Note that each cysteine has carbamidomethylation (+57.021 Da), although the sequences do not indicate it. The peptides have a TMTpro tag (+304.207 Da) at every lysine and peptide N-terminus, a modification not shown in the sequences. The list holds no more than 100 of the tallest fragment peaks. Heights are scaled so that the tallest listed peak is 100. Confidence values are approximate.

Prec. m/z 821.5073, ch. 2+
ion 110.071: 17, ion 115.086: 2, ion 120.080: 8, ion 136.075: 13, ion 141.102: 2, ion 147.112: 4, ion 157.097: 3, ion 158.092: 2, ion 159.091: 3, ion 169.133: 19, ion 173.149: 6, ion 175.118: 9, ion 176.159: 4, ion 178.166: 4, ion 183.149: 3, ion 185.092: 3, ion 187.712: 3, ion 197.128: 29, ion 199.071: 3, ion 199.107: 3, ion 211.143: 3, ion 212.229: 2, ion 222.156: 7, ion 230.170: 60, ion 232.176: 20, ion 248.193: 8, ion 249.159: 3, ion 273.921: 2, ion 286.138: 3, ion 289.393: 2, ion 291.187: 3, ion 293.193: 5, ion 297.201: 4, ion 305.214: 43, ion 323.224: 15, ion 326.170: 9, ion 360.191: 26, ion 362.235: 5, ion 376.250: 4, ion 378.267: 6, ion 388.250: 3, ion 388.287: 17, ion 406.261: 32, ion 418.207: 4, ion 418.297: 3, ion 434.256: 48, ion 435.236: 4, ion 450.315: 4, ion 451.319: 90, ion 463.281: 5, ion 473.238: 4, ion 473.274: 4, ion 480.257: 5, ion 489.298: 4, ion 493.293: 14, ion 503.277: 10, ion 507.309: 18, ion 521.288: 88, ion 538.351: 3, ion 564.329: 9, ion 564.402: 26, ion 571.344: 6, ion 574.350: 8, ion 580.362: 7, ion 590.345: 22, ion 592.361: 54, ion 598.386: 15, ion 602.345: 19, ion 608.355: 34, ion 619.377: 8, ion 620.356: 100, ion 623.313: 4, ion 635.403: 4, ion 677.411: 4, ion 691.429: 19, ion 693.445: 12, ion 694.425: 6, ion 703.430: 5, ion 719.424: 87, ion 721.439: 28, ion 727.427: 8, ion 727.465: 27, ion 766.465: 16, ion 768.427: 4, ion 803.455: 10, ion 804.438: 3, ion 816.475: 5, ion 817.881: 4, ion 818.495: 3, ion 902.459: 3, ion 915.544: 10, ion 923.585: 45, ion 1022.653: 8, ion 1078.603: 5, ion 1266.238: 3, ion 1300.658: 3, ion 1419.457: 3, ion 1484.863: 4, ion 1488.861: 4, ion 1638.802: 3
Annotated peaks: 451.319 y1+ | 564.402 y2+ | 727.465 y3+ | 923.585 y5+ | 1022.653 y6+ | 434.256 b1+ | 521.288 b2+ | 620.356 b3+ | 719.424 b4+ | 816.475 b5+ | 915.544 b6+ | 1078.603 b7+ | 503.277 b2-H2O+ | 602.345 b3-H2O+ | 406.261 a1+ | 493.293 a2+ | 592.361 a3+ | 691.429 a4+ | 169.133 internal-VP-CO | 197.128 internal-VP | 360.191 internal-PVY | 473.274 internal-PVYI | 136.075 imm. Y | 305.214 whole tag
Hits:
- ESVVPVYIK	very strong
Molecular formula: C65[13C]14H130N12[15N]4O20
Calculated mass: 1640.9998 Da
Bonds covered: 8 of 8
Measured neutral mass: 1641.000 Da
Residues whose order the peaks leave open: none

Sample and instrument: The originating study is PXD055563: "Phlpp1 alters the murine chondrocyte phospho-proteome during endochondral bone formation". Sample source (organism): Mus musculus. The proteins were cleaved with trypsin. Spectra were acquired on Orbitrap Fusion Lumos.